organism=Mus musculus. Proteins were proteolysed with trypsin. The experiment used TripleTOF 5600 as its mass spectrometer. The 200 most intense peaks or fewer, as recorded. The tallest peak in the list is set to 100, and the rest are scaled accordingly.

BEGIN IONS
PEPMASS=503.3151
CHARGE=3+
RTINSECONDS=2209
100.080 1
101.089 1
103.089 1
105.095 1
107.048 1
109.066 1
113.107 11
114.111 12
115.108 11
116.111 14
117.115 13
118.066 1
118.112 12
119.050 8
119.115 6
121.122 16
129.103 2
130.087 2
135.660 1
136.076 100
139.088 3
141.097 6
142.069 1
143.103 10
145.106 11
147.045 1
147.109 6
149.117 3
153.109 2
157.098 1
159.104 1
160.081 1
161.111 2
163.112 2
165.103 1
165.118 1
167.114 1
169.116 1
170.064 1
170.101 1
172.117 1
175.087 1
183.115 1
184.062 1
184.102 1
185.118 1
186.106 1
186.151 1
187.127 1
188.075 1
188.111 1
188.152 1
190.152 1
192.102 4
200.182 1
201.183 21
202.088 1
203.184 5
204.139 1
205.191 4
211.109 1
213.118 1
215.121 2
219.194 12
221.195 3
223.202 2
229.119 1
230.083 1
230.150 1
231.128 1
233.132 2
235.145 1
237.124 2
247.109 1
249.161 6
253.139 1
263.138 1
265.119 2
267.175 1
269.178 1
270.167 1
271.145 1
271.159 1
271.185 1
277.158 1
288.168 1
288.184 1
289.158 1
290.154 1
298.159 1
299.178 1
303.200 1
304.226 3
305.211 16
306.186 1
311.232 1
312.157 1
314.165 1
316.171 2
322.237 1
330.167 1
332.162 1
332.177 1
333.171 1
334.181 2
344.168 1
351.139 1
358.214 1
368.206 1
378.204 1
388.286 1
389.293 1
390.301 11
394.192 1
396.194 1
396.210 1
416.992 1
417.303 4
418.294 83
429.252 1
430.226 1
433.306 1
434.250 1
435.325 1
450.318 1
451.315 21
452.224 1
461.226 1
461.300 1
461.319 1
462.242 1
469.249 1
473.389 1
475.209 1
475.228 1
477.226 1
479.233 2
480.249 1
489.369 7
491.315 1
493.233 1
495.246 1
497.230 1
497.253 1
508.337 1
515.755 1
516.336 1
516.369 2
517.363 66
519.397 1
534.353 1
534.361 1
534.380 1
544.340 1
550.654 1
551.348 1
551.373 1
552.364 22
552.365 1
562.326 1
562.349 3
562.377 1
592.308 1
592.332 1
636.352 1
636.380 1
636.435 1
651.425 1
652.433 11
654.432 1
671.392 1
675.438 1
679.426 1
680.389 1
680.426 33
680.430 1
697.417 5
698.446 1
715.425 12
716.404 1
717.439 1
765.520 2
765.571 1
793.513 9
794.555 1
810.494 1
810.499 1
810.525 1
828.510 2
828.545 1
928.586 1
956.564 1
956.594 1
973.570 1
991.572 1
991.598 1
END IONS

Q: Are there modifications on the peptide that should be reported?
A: Yes, the peptide bears an iTRAQ 8-plex tag on the N-terminus and an iTRAQ 8-plex tag on K7.

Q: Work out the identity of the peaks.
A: 113.107 reporter, 114.111 reporter, 115.108 reporter, 116.111 reporter, 117.115 reporter, 118.112 reporter, 119.115 reporter, 121.122 reporter, 136.076 imm. Y, 235.145 int(VY-CO), 237.124 int(YT-CO), 263.138 int(VY), 265.119 int(YT), 305.211 whole tag, 358.214 y3++, 378.204 int(LYT), 390.301 a1, 418.294 b1, 433.306 y1-H2O, 451.315 y1, 489.369 a2, 517.363 b2, 534.353 y2-H2O, 552.364 y2, 652.433 a3, 680.426 b3, 697.417 y3-H2O, 715.425 y3, 793.513 b4, 810.499 y4-H2O, 828.510 y4, 956.564 b5, 973.570 y5-H2O, 991.572 y5

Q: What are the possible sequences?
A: (itraq8)-IVYLYTK(itraq8) [high]

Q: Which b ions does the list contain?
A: b1, b2, b3, b4 and b5.